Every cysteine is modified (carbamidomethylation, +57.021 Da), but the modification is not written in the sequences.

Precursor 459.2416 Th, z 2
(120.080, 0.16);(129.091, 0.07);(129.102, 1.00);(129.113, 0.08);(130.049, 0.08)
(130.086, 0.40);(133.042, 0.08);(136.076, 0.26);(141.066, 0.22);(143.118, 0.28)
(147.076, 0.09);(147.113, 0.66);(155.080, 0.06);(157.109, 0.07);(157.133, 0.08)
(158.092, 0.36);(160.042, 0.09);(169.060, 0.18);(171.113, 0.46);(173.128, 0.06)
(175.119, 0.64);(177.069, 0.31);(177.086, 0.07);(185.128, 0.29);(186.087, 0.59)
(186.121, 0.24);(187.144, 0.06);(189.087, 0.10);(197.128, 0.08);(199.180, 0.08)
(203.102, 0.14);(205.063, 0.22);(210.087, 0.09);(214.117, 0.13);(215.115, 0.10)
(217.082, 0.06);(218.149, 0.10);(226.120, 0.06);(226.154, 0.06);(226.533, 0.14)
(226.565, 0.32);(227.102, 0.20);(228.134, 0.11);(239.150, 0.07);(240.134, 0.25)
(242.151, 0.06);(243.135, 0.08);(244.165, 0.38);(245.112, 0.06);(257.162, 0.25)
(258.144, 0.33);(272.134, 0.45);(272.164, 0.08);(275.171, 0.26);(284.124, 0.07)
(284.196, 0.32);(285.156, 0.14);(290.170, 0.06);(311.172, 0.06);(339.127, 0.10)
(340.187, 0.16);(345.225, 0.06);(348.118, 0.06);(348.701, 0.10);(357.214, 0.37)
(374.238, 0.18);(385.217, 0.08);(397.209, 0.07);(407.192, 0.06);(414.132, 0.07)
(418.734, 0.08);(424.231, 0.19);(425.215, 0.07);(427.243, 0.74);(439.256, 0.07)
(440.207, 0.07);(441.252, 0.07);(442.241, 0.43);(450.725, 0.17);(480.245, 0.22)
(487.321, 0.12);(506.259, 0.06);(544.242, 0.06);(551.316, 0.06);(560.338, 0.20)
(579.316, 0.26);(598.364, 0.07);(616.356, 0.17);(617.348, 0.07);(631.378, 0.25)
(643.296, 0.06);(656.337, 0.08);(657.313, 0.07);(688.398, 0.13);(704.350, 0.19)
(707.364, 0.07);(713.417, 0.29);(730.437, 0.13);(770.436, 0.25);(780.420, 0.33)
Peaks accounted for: 147.11 [y1 +K], 275.17 [y2 +Q], 374.24 [y3 +V], 487.32 [y4 +L], 244.17 [y4^2+], 616.36 [y5 +E], 713.42 [y6 +P], 357.21 [y6^2+], 770.44 [y7 +G], 205.06 [b2 +M(+15.99)G], 544.24 [b5 +PEL], 129.10 [y1-H2O], 130.09 [y1-NH3], 257.16 [y2-H2O], 258.14 [y2-NH3], 598.36 [y5-H2O], 348.70 [y6-NH3^2+], 141.07 [b2-CH4SO], 480.25 [b5-CH4SO], 579.32 [b6-CH4SO], 177.07 [a2], 427.24 [precursor-CH4SO^2+], 450.73 [precursor-NH3^2+], 284.12 [GPE internal], 340.19 [PEL internal], 397.21 [GPEL internal], 439.26 [PELV internal]
Top candidate: M(+15.99)GPELVQK
P(correct): 99%
Formula: C39H68N10O13S
Share of listed intensity explained: 41%
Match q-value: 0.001
Protein: Protein-glutamate methylesterase/protein-glutamine glutaminase (cheB, H9UCJ2)
Residues: 121-128
Organism: Fervidobacterium pennivorans
Order taken from the database: none

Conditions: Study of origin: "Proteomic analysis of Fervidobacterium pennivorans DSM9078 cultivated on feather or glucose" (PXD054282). The biological material was derived from Fervidobacterium pennivorans DSM 9078. The sample: strain: DSM 9078; genome: CP003260. Proteins were subjected to digestion with trypsin. The data come from Orbitrap Exploris 480.